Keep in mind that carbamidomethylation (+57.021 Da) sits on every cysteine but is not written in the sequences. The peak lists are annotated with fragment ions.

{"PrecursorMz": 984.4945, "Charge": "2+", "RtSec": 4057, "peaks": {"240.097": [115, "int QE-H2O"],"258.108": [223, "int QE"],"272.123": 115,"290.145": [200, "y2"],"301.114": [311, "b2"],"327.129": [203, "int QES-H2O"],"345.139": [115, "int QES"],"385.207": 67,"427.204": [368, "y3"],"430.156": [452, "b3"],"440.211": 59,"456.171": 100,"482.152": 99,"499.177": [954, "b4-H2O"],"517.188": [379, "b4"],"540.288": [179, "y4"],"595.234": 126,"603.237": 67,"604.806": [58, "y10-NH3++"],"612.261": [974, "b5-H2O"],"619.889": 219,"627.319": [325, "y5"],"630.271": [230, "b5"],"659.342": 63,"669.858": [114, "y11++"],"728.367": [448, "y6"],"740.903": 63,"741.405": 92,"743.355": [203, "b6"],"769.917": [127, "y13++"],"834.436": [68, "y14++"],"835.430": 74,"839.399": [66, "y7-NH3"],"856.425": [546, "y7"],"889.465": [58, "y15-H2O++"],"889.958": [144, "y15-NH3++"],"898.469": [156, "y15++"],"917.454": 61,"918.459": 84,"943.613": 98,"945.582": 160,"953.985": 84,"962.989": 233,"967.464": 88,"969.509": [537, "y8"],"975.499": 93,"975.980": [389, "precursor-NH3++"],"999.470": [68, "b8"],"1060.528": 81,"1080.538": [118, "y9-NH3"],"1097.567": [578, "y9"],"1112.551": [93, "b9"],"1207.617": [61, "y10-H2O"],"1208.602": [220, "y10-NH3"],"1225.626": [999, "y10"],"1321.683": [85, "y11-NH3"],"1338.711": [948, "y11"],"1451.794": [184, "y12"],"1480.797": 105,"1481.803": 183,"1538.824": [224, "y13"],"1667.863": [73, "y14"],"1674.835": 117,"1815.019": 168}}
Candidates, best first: {"[Carbamyl]-EQESIIQQLQTSLHDR": "almost certain"}
Chemical formula: C81H134N26O31
Theoretical neutral mass: 1966.9708 Da
Precursor mass error: +1.8 ppm
Protein: Myomegalin (PDE4DIP, Q5VU43)
Position in protein: 575-590
Species: Homo sapiens

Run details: The sample analysed here came from Homo sapiens. The sample: strain: BT-474; material: cultured breast cancer cells; extract: full proteome, hydrophilic strong anion exchange fractionation; fraction: 12. Digestion was done with trypsin. Ions fragmented via HCD.